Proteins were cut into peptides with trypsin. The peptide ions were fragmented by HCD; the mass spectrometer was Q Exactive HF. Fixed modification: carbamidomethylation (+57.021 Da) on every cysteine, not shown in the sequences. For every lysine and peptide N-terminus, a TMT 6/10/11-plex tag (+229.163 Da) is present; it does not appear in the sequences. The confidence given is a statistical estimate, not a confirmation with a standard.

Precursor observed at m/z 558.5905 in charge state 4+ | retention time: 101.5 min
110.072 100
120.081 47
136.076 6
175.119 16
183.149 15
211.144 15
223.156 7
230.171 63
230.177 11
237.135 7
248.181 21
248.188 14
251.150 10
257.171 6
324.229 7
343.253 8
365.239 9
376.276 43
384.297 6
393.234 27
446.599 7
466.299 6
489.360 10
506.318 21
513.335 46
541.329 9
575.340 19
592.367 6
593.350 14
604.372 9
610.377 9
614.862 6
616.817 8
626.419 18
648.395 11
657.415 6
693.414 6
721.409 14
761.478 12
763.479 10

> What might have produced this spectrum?
YISQPPLLLDVHIHK (almost certain)

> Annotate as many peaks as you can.
y1 376.276; y2 513.335; y2++ 257.171; y3 626.419; y4 763.479; b1 393.234; b2 506.318; b3 593.350; b4 721.409; b3-H2O 575.340; a1 365.239; a4 693.414; internal PL-CO 183.149; internal PL 211.144; internal HI-CO 223.156; internal VH 237.135; internal HI 251.150; internal PLL 324.229; immonium H 110.072; immonium Y 136.076; intact tag 230.171

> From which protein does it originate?
ER degradation-enhancing alpha-mannosidase-like protein 3 (EDEM3, Q9BZQ6), residues 325 to 339.

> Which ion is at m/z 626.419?
At m/z 626.419: y3, corresponding to the last 3 residues (IHK), charge 1+.